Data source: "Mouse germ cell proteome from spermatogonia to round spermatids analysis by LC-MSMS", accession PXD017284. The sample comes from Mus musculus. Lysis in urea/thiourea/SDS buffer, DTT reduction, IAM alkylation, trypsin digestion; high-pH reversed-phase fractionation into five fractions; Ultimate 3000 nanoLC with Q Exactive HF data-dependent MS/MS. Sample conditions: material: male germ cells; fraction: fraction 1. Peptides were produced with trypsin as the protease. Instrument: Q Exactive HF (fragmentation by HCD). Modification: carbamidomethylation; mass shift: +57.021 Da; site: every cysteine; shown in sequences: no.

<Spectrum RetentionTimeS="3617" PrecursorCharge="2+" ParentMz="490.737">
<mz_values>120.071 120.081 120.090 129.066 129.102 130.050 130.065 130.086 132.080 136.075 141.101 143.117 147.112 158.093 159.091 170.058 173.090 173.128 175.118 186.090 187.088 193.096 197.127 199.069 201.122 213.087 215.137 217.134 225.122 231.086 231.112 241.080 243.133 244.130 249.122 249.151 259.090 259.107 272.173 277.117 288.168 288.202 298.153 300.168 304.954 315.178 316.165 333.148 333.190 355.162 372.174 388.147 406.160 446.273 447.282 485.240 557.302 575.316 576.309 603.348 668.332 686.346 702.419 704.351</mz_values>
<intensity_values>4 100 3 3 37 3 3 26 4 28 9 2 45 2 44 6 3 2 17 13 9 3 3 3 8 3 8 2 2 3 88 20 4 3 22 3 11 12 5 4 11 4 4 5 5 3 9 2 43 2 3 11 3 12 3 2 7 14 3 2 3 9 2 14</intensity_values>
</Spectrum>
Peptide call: EFEELWK
Estimated confidence: confident
Mods: none
Elemental formula: C47H65N9O14
Share of listed intensity explained: 61%
Backbone bonds with an ion: 5 of 6
Protein match: U3 small nucleolar RNA-associated protein 14 homolog B (Utp14b, Q6EJB6)
Position in protein: 266-272
Precursor neutral mass: 979.459 Da
Ion assignments:
120.081  imm(F)
129.102  y1-H2O
130.086  y1-NH3
147.112  y1
159.091  imm(W)
215.137  int EL-CO
225.122  int EL-H2O
241.080  int EE-H2O
243.133  int EL
249.122  a2
259.090  int EE
259.107  b2-H2O
272.173  int LW-CO
277.117  b2
300.168  int LW
315.178  y2-H2O
316.165  y2-NH3
333.190  y2
372.174  int EEL
388.147  b3-H2O
406.160  b3
446.273  y3
557.302  y4-H2O
575.316  y4
686.346  y5-H2O